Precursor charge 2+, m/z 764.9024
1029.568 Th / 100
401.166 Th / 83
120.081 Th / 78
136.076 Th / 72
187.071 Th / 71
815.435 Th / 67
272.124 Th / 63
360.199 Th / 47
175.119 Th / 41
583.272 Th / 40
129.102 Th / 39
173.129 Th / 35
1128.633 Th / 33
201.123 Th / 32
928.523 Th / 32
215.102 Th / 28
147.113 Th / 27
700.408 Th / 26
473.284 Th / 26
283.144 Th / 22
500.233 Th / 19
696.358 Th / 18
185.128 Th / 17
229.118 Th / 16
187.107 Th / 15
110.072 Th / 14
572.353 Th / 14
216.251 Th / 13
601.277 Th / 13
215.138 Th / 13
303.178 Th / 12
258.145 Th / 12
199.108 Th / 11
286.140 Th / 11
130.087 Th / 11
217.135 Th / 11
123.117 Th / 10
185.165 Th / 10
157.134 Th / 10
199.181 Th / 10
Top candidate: (+27.99)-SVGEVTIDQVIGGAR
Chance of being right: 0.85
Also possible: something unlisted 0.15
Modified residues: formylation on the N-terminus
Calculated monoisotopic mass: 1527.7893 Da
Bond coverage: 12 of 14
Protein match: Citrate synthase (Esi_0292_0040, D8LKC6)
Residues: 55-69
Species: Ectocarpus siliculosus
Order not fixed by the main ion series: S1-V2, G13-A14
Peaks accounted for:
1029.57 y10
401.17 b4
187.07 internal GE
815.44 y8
272.12 b3
360.20 y4
175.12 y1
583.27 b6-H2O
173.13 internal VT-CO
1128.63 y11
201.12 internal VT
928.52 y9
215.10 b2
700.41 y7
473.28 y5
500.23 b5
696.36 b7-H2O
229.12 internal EV
187.11 a2
572.35 y6
601.28 b6
215.14 internal TI
303.18 y3
286.14 internal VGE

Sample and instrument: Species sampled: Ectocarpus siliculosus. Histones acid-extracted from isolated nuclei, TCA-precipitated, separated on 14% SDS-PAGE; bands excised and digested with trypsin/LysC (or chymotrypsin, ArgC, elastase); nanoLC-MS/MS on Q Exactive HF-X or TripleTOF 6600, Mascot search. Sample conditions: strain: Ec32; material: histones from isolated nuclei; extract: acid-extracted histones, SDS-PAGE gel band, protease digest. The proteins were cleaved with trypsin. Recorded with HCD fragmentation (instrument: Q Exactive HF-X).